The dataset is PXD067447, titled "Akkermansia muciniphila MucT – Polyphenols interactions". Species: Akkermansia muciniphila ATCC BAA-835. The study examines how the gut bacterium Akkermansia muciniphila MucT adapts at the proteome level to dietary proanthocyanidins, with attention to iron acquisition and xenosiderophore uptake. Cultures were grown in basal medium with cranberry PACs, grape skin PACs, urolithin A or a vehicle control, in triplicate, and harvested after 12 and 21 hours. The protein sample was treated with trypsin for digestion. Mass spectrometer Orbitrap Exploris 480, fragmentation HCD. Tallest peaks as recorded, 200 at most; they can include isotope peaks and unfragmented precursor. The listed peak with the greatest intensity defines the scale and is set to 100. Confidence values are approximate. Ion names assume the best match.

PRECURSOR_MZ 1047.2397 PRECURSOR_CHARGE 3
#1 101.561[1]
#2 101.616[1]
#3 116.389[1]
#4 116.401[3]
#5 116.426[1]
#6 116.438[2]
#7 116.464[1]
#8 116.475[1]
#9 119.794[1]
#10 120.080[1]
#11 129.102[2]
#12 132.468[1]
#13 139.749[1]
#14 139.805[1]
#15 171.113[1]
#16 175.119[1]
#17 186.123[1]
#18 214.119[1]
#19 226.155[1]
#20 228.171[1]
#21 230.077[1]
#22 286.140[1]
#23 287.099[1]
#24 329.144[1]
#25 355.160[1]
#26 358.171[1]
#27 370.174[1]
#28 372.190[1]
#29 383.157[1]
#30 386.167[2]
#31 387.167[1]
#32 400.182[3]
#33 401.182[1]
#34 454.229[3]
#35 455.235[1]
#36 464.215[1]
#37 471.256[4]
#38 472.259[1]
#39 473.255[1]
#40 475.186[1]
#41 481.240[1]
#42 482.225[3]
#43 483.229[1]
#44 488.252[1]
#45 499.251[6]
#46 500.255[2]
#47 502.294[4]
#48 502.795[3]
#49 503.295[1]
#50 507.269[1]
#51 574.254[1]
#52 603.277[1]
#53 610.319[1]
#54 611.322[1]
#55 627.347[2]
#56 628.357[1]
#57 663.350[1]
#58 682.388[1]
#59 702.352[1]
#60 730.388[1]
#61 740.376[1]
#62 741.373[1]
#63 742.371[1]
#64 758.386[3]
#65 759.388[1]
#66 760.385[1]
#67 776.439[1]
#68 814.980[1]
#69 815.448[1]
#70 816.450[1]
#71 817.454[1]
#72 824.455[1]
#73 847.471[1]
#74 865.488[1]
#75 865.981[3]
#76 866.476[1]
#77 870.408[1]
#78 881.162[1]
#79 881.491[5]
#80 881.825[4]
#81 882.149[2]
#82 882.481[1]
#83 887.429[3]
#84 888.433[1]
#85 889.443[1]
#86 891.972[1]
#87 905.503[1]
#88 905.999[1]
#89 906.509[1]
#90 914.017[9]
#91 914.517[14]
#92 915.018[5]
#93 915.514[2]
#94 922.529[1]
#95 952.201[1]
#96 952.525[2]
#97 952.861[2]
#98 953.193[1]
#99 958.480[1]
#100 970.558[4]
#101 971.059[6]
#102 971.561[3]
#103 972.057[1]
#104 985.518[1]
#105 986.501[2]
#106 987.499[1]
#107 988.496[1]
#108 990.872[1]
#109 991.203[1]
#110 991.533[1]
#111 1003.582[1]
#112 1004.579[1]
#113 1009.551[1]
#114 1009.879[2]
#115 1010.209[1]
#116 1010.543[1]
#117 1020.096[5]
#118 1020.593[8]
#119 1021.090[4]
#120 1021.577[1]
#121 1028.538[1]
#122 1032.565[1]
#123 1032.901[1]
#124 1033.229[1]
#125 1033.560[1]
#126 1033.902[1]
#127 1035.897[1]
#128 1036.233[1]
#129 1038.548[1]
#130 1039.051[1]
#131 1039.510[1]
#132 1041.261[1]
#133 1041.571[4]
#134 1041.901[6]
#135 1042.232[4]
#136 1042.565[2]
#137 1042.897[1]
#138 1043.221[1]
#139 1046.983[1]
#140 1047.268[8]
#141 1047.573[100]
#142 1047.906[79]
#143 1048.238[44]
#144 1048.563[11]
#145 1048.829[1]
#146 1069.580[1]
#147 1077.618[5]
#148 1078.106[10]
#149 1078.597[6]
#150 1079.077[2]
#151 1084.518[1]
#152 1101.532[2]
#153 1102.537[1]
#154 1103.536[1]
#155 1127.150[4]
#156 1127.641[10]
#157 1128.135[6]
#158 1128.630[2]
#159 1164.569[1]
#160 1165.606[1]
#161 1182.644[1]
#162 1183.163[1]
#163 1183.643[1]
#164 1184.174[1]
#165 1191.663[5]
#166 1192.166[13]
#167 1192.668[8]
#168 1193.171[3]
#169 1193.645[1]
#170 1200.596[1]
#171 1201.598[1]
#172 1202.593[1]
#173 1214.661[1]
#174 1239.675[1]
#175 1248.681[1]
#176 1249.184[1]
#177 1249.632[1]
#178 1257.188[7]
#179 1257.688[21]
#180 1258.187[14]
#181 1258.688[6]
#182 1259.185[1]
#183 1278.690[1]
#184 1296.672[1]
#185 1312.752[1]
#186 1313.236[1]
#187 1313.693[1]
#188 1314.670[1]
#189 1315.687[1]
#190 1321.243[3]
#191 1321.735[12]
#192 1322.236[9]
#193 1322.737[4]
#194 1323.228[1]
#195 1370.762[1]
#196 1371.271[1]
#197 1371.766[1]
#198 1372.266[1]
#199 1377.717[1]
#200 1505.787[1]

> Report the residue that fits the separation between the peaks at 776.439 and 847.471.
The peaks are 71.032 apart, matching alanine (A) with residue mass 71.037.

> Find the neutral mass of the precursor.
Computed: 3138.697 Da. Method: (m/z − 1.00728) × 3.

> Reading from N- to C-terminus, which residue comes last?
That is arginine (R).

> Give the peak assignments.
175.12 = y1; 507.27 = y5; 663.35 = y7; 776.44 = y8; 847.47 = y9; 1003.58 = y10; 502.29 = y10 2+; 814.98 = y16 2+; 865.49 = y17 2+; 914.02 = y18 2+; 970.56 = y19 2+; 1020.10 = y20 2+; 1077.62 = y21 2+; 1127.15 = y22 2+; 1191.66 = y23 2+; 1257.19 = y24 2+; 1321.24 = y25 2+; 1370.76 = y26 2+; 171.11 = b2; 286.14 = b3; 400.18 = b4; 499.25 = b5; 627.35 = b6; 758.39 = b7; 887.43 = b8; 986.50 = b9; 1101.53 = b10; 1200.60 = b11; 1313.69 = b12; 1182.64 = b22 2+; 1214.66 = y12-NH3; 905.50 = y18-NH3 2+; 1183.16 = y23-NH3 2+; 1248.68 = y24-NH3 2+; 383.16 = b4-NH3; 481.24 = b5-H2O; 482.23 = b5-NH3; 610.32 = b6-NH3; 740.38 = b7-H2O; 870.41 = b8-NH3; 1084.52 = b10-NH3; 1296.67 = b12-NH3; 372.19 = a4; 471.26 = a5; 1041.57 = precursor-NH3 3+; 214.12 = internal-GVG; 287.10 = internal-GDN; 329.14 = internal-DNV; 370.17 = internal-PTGN; 386.17 = internal-GDNV; 473.26 = internal-NVKM; 475.19 = internal-MEVD; 488.25 = internal-VKME; 120.08 = immonium F; 387.17 = internal-GDNV M+1; 401.18 = b4 M+1; 472.26 = a5 M+1; 483.23 = b5-NH3 M+1; 500.26 = b5 M+1; 502.80 = y10 2+ M+1; 503.30 = y10 2+ M+2; 611.32 = b6-NH3 M+1; 741.37 = b7-H2O M+1; 742.37 = b7-H2O M+2; 759.39 = b7 M+1; 760.39 = b7 M+2; 888.43 = b8 M+1; 889.44 = b8 M+2; 906.00 = y18-NH3 2+ M+1; 906.51 = y18-NH3 2+ M+2; 914.52 = y18 2+ M+1; 915.02 = y18 2+ M+2; 915.51 = y18 2+ M+3; 971.06 = y19 2+ M+1; 971.56 = y19 2+ M+2; 972.06 = y19 2+ M+3; 987.50 = b9 M+1; 988.50 = b9 M+2; 1004.58 = y10 M+1; 1020.59 = y20 2+ M+1; 1021.09 = y20 2+ M+2; 1041.90 = precursor-NH3 3+ M+1; 1042.23 = precursor-NH3 3+ M+2; 1042.57 = precursor-NH3 3+ M+3; 1102.54 = b10 M+1; 1103.54 = b10 M+2; 1192.17 = y23 2+ M+1; 1192.67 = y23 2+ M+2; 1193.17 = y23 2+ M+3; 1201.60 = b11 M+1; 1202.59 = b11 M+2; 1249.18 = y24-NH3 2+ M+1; 1257.69 = y24 2+ M+1; 1258.19 = y24 2+ M+2; 1258.69 = y24 2+ M+3; 1371.27 = y26 2+ M+1; 1371.77 = y26 2+ M+2; 1372.27 = y26 2+ M+3

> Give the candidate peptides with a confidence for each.
LGDNVKMEVDVIPTGNLLIDRALGVGGFAR [high]